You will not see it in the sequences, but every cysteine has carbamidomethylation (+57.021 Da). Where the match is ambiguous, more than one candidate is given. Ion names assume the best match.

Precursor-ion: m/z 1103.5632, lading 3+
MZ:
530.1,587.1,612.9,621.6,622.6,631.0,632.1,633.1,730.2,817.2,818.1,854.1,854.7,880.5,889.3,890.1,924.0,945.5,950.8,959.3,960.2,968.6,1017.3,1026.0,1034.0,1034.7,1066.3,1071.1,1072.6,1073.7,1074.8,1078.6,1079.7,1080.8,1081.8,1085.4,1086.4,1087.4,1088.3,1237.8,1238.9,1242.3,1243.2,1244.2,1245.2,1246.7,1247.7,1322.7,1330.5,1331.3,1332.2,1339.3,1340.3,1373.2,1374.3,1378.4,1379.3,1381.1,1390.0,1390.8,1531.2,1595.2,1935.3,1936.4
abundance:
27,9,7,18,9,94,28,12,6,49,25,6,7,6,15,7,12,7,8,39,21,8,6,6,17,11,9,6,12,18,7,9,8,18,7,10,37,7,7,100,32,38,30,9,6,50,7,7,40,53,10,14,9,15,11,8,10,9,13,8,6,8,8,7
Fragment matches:
  530.1 y4
  621.6 y11^2
  631.0 y5
  632.1 y5 isotope
  730.2 y6
  817.2 y7
  818.1 y7 isotope
  854.1 b16^2
  889.3 b17^2
  924.0 b18-H2O^2
  959.3 b19-H2O^2
  968.6 b19^2
  1017.3 y9
  1034.0 b20^2
  1242.3 y11
  1243.2 y11 isotope
  1246.7 b24^2
  1330.5 b26-H2O^2
  1339.3 b26^2
  1373.2 y12
  1374.3 y12 isotope
  1378.4 b13
  1381.1 b27-H2O^2
  1390.0 b27^2
Plausible peptides:
1) LINEPVEGEGNLLSQLASAMPQTVSVTPEER - 90%
Modified residues: none
Calculated mass: 3307.6606 Da
Precursor error: +2.2 ppm
Measured neutral mass: 3307.668 Da

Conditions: Protease used: trypsin. The method of fragmentation was CID. Fragments were measured at unit resolution, so match them within 0.5 m/z.